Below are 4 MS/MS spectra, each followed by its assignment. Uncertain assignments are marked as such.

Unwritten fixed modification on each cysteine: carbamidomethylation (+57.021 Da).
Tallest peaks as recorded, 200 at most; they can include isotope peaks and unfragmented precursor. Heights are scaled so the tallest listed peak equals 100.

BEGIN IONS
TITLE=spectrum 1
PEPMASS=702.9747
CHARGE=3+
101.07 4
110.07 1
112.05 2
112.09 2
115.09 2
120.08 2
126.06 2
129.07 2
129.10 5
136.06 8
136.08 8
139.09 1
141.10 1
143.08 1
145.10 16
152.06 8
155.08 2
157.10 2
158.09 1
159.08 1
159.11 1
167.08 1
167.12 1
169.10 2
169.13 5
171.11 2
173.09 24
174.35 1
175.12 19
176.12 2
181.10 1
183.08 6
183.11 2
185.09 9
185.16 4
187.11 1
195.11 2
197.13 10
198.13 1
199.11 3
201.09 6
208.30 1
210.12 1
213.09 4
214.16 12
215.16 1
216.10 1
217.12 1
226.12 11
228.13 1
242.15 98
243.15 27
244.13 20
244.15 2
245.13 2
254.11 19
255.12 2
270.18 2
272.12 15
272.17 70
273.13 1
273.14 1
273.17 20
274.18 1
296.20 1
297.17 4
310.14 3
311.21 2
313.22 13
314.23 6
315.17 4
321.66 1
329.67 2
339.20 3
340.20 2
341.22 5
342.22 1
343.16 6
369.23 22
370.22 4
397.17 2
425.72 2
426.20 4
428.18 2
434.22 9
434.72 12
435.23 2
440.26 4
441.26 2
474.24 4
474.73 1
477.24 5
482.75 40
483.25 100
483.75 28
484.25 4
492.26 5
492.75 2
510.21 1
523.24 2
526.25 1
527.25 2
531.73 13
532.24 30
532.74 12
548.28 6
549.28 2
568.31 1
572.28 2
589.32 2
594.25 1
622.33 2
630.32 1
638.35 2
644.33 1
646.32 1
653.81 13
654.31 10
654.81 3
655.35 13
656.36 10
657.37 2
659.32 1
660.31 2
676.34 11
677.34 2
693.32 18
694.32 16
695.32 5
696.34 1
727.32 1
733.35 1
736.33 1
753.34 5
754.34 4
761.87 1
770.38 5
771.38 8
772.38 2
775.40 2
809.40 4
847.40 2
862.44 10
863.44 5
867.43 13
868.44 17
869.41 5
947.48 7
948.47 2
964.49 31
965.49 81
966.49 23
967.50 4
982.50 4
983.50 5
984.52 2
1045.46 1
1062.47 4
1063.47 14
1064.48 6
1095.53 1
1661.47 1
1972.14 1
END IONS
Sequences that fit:
* TAAAPSSYYSAQGYHT[Phospho]PPR as its M+2 isotope: 35%
* TAAAPSSYYS[Phospho]AQGYHTPPR as its M+2 isotope: 10%
Identified fragments (top candidate):
101.07	imm Q
110.07	imm H
112.09	imm R-NH3
136.08	imm Y
145.10	a2
155.08	b2-H2O
158.09	y1-NH3
173.09	b2
175.12	y1
176.12	y1 13C
226.12	b3-H2O
244.13	b3
245.13	b3 13C
254.11	PSS-H2O internal
255.12	PSS-H2O internal 13C
272.12	PSS internal
272.17	y2
273.13	PSS internal 13C
273.17	y2 13C
274.18	y2 13C2
315.17	b4
343.16	APSS internal
369.23	y3
589.32	y5-H3PO4
1095.53	y10-H3PO4

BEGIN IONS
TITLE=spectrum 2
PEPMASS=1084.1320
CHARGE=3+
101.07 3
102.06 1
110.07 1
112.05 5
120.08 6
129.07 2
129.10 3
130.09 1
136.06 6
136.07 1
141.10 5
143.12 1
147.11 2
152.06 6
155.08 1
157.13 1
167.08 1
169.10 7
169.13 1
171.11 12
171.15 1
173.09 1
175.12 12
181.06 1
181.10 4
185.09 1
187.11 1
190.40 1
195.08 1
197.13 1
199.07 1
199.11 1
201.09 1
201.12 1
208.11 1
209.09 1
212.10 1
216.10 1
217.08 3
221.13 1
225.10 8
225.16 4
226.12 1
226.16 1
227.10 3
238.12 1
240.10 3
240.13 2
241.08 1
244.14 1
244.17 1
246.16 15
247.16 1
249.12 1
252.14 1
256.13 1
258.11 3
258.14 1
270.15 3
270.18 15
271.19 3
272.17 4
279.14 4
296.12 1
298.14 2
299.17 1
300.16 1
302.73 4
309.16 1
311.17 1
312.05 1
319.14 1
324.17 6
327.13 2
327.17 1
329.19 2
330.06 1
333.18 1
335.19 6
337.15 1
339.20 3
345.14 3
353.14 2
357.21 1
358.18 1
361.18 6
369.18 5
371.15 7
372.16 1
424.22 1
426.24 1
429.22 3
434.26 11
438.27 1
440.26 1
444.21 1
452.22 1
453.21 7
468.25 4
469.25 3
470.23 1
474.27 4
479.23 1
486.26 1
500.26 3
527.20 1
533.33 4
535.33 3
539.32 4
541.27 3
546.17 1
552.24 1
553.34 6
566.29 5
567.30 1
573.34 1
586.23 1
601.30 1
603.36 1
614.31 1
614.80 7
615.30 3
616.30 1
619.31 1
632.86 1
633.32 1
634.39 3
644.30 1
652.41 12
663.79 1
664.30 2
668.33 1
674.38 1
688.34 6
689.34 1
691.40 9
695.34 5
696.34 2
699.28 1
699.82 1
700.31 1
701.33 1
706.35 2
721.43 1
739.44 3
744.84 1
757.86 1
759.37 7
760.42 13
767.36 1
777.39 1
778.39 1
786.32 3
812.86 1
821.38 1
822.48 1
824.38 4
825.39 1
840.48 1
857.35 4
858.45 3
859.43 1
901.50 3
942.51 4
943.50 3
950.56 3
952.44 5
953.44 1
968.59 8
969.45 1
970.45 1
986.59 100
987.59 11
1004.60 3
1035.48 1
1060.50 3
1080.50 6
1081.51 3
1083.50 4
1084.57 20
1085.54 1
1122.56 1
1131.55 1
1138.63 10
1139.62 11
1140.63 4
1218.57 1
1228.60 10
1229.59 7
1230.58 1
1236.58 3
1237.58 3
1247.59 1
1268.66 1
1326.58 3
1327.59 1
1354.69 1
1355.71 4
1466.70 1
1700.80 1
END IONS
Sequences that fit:
* SHVELEEQQSS[Phospho]PTAATFPASDVASTAANS[Phospho]R as its M+2 isotope: 55%
* SHVELEEQQS[Phospho]SPTAATFPASDVASTAANS[Phospho]R as its M+2 isotope: 15%
* SHVELEEQQSSPTAAT[Phospho]FPASDVASTAANS[Phospho]R as its M+2 isotope: 15%
* SHVELEEQQSSPT[Phospho]AATFPASDVASTAANS[Phospho]R as its M+2 isotope: 5%
From protein: PHD-type domain-containing protein (NCU00423, Q7RXT5)
Location: 855-884
Identified fragments (top candidate):
101.07	imm Q
102.06	imm E
110.07	imm H
120.08	imm F
175.12	y1
225.10	b2
227.10	b4^2
238.12	PAS-H2O internal
240.13	VAS-H2O internal
252.14	PTA-H2O internal
256.13	PAS internal
258.14	VAS internal
270.15	PTA internal
324.17	b3
358.18	y3-H3PO4
371.15	PASD internal
372.16	PASD internal 13C
429.22	y4-H3PO4
453.21	b4
470.23	PASDV internal
500.26	y5-H3PO4
527.20	y4
541.27	PASDVA internal
566.29	b5
567.30	b5 13C
601.30	y6-H3PO4
614.80	y13-H3PO4^2
615.30	y13-H3PO4^2 13C
663.79	y13^2
688.34	y7-H3PO4
695.34	b6
696.34	b6 13C
699.28	y6
759.37	y8-H3PO4
786.32	y7
824.38	b7
825.39	b7 13C
857.35	y8
858.45	y9-H3PO4
952.44	b8
953.44	b8 13C
1060.50	y11-H3PO4
1080.50	b9
1081.51	b9 13C
1131.55	y12-H3PO4
1228.60	y13-H3PO4
1229.59	y13-H3PO4 13C
1230.58	y13-H3PO4 13C2
1326.58	y13
1327.59	y13 13C

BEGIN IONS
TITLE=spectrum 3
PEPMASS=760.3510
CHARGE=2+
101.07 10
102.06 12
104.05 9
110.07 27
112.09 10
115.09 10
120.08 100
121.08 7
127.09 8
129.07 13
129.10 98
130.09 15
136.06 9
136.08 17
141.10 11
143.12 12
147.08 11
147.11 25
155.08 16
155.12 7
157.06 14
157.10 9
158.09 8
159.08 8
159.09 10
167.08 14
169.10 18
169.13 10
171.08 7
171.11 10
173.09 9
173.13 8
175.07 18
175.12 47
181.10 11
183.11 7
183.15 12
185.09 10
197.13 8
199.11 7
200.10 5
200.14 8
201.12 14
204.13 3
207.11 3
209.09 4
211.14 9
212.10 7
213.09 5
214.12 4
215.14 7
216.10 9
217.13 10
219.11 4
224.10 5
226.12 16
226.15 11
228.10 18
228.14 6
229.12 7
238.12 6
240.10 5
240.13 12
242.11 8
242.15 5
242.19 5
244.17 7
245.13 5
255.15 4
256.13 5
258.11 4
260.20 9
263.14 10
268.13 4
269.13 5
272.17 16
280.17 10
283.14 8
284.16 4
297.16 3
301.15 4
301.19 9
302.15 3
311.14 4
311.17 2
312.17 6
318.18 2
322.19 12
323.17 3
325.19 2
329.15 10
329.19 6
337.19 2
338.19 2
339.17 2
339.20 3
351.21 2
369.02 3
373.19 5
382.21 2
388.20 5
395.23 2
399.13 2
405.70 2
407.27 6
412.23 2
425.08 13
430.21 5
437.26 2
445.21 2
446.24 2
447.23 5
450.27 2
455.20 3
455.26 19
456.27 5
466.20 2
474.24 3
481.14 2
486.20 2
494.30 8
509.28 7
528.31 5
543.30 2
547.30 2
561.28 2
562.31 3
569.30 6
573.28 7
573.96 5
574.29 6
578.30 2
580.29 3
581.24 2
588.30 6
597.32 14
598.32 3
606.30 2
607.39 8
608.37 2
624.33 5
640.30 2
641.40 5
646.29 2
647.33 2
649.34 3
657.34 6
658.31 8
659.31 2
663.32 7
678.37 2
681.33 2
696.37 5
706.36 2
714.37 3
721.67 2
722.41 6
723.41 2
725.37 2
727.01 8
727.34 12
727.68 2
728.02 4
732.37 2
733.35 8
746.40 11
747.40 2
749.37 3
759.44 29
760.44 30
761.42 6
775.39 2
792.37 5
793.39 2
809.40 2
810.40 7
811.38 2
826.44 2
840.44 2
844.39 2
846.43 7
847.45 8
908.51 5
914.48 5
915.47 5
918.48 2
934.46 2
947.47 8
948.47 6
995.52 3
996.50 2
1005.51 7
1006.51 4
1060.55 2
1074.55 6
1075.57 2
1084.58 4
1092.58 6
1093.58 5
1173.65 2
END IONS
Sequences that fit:
* SSAT[Phospho]PSWDLSFLK as its M+1 isotope: 95%
From protein: dolichol kinase (NCU03771, Q7RVU1)
Location: 446-458
Identified fragments:
120.08	imm F
121.08	imm F 13C
129.10	y1-H2O
130.09	y1-NH3
147.08	a2
147.11	y1
157.06	b2-H2O
159.09	imm W
175.07	b2
228.10	b3-H2O
242.19	y2-H2O
260.20	y2
329.15	b4-H3PO4
407.27	y3
446.24	y7-NH3^2
486.20	PSWD internal
494.30	y4
607.39	y5
722.41	y6
1092.58	y9
1093.58	y9 13C

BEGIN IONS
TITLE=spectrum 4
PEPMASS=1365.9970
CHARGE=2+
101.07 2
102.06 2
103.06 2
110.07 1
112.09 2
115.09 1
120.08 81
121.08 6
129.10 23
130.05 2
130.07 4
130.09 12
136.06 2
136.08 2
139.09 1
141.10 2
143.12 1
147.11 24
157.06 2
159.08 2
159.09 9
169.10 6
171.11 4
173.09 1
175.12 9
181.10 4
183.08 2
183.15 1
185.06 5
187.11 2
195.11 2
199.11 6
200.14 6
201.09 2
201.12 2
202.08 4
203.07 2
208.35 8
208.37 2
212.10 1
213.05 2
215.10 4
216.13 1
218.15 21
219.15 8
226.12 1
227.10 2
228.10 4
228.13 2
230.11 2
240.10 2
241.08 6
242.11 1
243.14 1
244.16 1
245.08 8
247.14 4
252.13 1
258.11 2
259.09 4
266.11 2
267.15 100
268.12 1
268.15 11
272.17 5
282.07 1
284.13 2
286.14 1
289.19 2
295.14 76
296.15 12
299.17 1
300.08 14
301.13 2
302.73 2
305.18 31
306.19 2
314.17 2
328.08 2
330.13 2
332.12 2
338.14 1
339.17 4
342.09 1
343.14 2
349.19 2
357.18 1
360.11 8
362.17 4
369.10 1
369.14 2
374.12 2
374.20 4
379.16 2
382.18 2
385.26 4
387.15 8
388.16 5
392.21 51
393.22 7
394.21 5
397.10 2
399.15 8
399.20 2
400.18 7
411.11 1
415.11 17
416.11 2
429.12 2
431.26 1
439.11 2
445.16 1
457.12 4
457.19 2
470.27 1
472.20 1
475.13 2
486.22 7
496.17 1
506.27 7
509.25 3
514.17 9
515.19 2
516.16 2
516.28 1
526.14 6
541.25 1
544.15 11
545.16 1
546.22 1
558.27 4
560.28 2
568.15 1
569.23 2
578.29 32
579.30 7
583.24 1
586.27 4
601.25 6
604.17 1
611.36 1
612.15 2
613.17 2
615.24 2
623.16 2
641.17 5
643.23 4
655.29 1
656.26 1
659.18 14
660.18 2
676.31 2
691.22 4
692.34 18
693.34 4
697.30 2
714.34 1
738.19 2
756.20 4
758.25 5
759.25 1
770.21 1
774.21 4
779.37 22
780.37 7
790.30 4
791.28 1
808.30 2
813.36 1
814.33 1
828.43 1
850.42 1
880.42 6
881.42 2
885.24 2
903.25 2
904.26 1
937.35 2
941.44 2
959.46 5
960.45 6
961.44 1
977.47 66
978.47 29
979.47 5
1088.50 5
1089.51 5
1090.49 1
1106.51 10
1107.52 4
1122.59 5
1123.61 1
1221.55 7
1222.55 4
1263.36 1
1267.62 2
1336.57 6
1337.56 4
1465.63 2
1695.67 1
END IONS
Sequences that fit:
* FFVDS[Phospho]DDEDDEDDEPTSNWSSAK as its M+1 isotope: 99%
From protein: Protein phosphatase type 1 complex subunit Hex2/Reg1 (NCU09310, V5IQL7)
Location: 484-506
Identified fragments:
102.06	imm E
120.08	imm F
121.08	imm F 13C
129.10	y1-H2O
130.09	y1-NH3
147.11	y1
159.08	SA internal
159.09	imm W
171.11	PT-CO internal
181.10	PT-H2O internal
187.11	VD-CO internal
199.11	PT internal
200.14	y2-H2O
201.12	y2-NH3
202.08	SN internal
215.10	VD internal
218.15	y2
219.15	FV-CO internal
227.10	EP internal
245.08	DE internal
247.14	FV internal
267.15	a2
268.15	a2 13C
286.14	PTS internal
295.14	b2
296.15	b2 13C
301.13	NW internal
305.18	y3
306.19	y3 13C
342.09	DDE-H2O internal
360.11	DDE internal
362.17	FVD internal
374.20	y4-H2O
388.16	SNW internal
392.21	y4
393.22	y4 13C
394.21	b3
400.18	PTSN internal
475.13	DDED internal
560.28	y5-H2O
578.29	y5
579.30	y5 13C
586.27	PTSNW internal
692.34	y6
693.34	y6 13C
779.37	y7
780.37	y7 13C
880.42	y8
881.42	y8 13C
937.35	b8-H3PO4
959.46	y9-H2O
960.45	y9-NH3
977.47	y9
978.47	y9 13C
979.47	y9 13C2
1088.50	y10-H2O
1089.51	y10-H2O 13C
1106.51	y10
1107.52	y10 13C
1221.55	y11
1222.55	y11 13C
1336.57	y12
1337.56	y12 13C
1695.67	y15

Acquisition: This sample is of Neurospora crassa origin. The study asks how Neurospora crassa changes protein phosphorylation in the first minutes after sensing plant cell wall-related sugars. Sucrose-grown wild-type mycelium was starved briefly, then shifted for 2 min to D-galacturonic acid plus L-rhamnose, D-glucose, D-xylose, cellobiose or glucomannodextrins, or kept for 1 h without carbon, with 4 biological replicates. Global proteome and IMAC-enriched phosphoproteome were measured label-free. Conditions of this sample: strain: FGSC 2489; genotype: wild type; medium: Vogel's salts, pre-grown on 2% sucrose; treatment: D-glucose; dose: 2 mM; time: 2 minute; extract: IMAC phosphopeptide enrichment. Digested with trypsin. The experiment used Q Exactive as its mass spectrometer.